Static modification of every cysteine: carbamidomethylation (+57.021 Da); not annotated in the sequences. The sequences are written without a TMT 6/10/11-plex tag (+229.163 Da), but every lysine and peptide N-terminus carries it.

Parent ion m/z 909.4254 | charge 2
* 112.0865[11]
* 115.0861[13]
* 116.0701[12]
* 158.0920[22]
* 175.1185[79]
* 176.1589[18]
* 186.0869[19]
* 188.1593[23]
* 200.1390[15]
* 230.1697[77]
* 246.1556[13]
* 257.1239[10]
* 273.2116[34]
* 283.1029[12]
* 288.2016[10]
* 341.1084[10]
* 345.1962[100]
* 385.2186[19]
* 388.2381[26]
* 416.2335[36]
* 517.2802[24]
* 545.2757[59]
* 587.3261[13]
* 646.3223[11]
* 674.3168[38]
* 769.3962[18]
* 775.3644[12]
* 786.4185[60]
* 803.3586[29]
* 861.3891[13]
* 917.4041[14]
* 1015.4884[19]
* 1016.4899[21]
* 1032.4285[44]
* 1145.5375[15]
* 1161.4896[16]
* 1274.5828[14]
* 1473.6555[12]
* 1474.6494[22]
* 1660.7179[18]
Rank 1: DAEEEGGDQAGQNIR
Confidence in the match: very high
Also possible: n/a
PTMs: only the fixed ones
Monoisotopic mass: 1816.8390 Da
Bonds covered: 10 of 14
Protein: Pre-mRNA-splicing factor ATP-dependent RNA helicase PRP16 (DHX38, Q92620)
Position in protein: 91-105
Protein's organism: Homo sapiens
Precursor neutral mass: 1816.836 Da
Fragment ions:
175.1185	y1
288.2016	y2
587.3261	y5
786.4185	y7
1015.4884	y10
1473.6555	y14
345.1962	b1
416.2335	b2
545.2757	b3
674.3168	b4
803.3586	b5
917.4041	b7
1032.4285	b8
158.0920	y1-NH3
385.2186	y3-NH3
769.3962	y7-NH3
388.2381	a2
517.2802	a3
646.3223	a4
775.3644	a5
186.0869	internal GQ
257.1239	internal QAG
112.0865	R-NH3 immonium
230.1697	cleaved tag
1016.4899	y10+i

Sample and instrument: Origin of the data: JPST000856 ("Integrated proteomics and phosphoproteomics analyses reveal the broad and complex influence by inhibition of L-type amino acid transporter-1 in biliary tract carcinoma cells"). Taxon: Homo sapiens. Conditions of this sample: strain: KKU-213; material: biliary tract cancer cells; extract: whole proteome. The proteins underwent trypsin digestion. Instrument for these spectra: Q Exactive.